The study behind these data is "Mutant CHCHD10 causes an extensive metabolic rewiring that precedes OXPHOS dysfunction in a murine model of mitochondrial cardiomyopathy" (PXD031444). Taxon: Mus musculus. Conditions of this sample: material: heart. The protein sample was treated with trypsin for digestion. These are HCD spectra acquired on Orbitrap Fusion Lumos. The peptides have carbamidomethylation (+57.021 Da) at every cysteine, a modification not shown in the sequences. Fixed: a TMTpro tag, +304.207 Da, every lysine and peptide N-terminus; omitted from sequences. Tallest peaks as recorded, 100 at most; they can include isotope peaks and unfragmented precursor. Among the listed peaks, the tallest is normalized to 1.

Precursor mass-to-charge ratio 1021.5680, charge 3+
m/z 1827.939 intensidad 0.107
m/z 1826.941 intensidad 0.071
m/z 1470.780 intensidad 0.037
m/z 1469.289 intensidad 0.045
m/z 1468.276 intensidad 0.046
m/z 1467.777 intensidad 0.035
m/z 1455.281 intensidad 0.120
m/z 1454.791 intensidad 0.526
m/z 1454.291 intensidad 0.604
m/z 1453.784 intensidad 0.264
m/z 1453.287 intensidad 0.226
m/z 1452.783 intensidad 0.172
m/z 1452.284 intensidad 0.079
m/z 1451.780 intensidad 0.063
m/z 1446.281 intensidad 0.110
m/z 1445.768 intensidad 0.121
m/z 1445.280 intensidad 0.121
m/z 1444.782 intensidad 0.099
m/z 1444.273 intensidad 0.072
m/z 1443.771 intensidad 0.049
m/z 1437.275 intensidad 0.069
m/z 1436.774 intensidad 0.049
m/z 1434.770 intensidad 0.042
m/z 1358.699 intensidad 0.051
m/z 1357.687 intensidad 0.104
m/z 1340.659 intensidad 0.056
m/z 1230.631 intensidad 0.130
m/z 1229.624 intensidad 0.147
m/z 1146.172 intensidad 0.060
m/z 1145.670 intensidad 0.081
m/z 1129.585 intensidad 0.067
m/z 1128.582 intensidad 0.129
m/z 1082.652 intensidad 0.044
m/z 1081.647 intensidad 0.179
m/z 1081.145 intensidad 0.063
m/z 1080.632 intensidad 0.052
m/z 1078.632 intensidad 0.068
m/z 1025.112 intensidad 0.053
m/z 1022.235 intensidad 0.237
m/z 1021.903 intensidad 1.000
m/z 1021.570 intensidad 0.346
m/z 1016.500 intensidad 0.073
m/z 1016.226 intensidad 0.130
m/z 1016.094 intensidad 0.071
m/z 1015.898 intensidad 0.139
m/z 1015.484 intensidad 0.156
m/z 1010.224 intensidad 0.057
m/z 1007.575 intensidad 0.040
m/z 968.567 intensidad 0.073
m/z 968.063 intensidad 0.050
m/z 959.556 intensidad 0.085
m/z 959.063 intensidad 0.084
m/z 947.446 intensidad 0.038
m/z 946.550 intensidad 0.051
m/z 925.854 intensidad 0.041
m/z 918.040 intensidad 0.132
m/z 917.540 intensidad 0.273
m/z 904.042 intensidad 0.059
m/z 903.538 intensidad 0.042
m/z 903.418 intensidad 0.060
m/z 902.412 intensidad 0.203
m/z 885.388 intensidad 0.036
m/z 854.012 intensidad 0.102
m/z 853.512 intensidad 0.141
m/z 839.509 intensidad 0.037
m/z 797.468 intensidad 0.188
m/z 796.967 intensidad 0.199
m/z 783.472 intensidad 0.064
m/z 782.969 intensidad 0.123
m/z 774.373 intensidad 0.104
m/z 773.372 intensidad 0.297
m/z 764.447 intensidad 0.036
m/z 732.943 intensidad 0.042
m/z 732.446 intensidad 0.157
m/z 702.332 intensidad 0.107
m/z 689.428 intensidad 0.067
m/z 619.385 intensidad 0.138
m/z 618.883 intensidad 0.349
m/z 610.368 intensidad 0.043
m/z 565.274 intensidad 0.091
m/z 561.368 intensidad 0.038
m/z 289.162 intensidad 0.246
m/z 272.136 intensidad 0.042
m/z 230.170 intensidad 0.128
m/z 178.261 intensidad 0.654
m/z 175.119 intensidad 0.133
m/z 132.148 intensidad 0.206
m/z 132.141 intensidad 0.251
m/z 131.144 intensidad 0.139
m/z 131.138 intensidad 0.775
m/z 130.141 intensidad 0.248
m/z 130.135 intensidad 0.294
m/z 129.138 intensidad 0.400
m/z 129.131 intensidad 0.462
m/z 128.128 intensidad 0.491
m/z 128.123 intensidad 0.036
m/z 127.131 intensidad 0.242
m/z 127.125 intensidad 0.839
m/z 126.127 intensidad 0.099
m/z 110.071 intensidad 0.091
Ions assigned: 175.119 y1 +R, 289.162 y2 +N, 565.274 y4 +FE, 702.332 y5 +H, 773.372 y6 +A, 902.412 y7 +E, 1128.582 y9 +LI, 1229.624 y10 +T, 1357.687 y11 +Q, 1470.780 y12 +L, 1826.941 y15 +LNE, 689.428 b3 +RVE, 561.368 b4++ +K, 618.883 b5++ +D, 732.446 b7++ +LN, 796.967 b8++ +E, 853.512 b9++ +L, 917.540 b10++ +Q, 968.063 b11++ +T, 1145.670 b14++ +LIE, 272.136 y2-NH3, 885.388 y7-NH3, 1340.659 y11-NH3, 610.368 b5-NH3++, 959.063 b11-H2O++, 1016.094 b12-NH3++, 1015.898 parent-NH3+++, 1021.570 parent+++, 110.071 imm. H, 126.127 tag reporter, 127.125 tag reporter, 127.131 tag reporter, 128.123 tag reporter, 128.128 tag reporter, 129.131 tag reporter, 129.138 tag reporter, 130.135 tag reporter, 130.141 tag reporter, 131.138 tag reporter, 131.144 tag reporter, 132.141 tag reporter, 132.148 tag reporter, 619.385 b5++ isotope, 732.943 b7++ isotope, 774.373 y6 isotope, 797.468 b8++ isotope, 854.012 b9++ isotope, 903.418 y7 isotope, 918.040 b10++ isotope, 959.556 b11-H2O++ isotope, 968.567 b11++ isotope, 1016.226 parent-NH3+++ isotope, 1021.903 parent+++ isotope, 1022.235 parent+++ 2nd isotope, 1129.585 y9 isotope, 1146.172 b14++ isotope, 1230.631 y10 isotope, 1358.699 y11 isotope, 1827.939 y15 isotope
Peptide matches:
  RVEKDLNELQTLIEAHFENR - 99%
Mods: only the fixed ones | Precursor error: +0.5 ppm | From protein: Troponin T, cardiac muscle (Tnnt2, P50752) | Position in protein: 107-126 | Taxon: Mus musculus | Precursor neutral mass: 3061.682 Da | Residues whose order the peaks leave open: R1-E3, L6-N7, F17-E18